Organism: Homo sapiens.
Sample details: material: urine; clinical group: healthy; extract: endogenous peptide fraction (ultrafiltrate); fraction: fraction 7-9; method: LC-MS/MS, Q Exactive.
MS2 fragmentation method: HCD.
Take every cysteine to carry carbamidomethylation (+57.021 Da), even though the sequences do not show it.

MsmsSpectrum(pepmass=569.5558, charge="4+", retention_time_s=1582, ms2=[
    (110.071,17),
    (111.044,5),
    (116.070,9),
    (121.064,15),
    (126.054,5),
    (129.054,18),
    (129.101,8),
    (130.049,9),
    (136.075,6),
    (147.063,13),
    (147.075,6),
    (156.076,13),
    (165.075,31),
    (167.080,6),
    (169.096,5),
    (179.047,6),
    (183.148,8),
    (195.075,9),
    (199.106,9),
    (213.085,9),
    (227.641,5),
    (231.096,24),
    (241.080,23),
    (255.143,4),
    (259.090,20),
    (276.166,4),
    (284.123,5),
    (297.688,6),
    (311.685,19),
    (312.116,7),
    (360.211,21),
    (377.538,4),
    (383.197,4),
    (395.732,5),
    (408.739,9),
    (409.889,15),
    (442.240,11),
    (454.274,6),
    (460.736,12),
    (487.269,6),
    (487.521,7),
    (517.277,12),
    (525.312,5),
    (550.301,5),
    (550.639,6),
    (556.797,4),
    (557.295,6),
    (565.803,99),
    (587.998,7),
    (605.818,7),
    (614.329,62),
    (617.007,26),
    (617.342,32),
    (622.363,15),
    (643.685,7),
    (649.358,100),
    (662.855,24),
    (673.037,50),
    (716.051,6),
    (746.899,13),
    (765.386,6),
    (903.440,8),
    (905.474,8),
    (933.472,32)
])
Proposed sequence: EEAPSLRPAPPPISGGGYRARP
Confidence: confident, 99%
Formula: C100H159N31O30
Theoretical neutral mass: 2274.1869 Da
Precursor mass error: +3.2 ppm
Backbone bonds with an ion: 13 of 21
Protein: Fibrinogen beta chain (FGB, P02675)
Location: 54-75
Organism: Homo sapiens
Precursor neutral mass: 2274.194 Da
Order not fixed by the main ion series: P8-A9, S14-R21
Fragment ions:
y(19)^3+ 649.36
y(11)^2+ 565.80
y(12)^2+ 614.33
y(20)^3+ 673.04
y(18)^3+ iso1 617.34
b(9)-H2O 933.47
y(18)^3+ 617.01
a(2) 231.10
y(13)^2+ 662.86
b(2)-H2O 241.08
b(2) 259.09
y(12)^3+ 409.89
int. PSLRPA 622.36
y(15)^2+ 746.90
y(9)^2+ 460.74
y(10)^2+ 517.28
y(13)^3+ 442.24
y(1) 116.07
y(9)-NH3 903.44
b(3)-H2O 312.12
y(12)-NH3^2+ 605.82
y(19)^4+ iso1 487.52
y(17)^3+ 588.00
b(7)-H2O 765.39
int. PSLR 454.27
y(19)^4+ 487.27
y(16)^3+ iso1 550.64
imm(Y) 136.08
y(11)-NH3^2+ 557.30
y(21)^3+ 716.05
y(16)^3+ 550.30
int. AP 169.10
b(7)-H2O^2+ 383.20
y(2)-NH3 255.14
y(11)^3+ 377.54
y(11)-H2O^2+ 556.80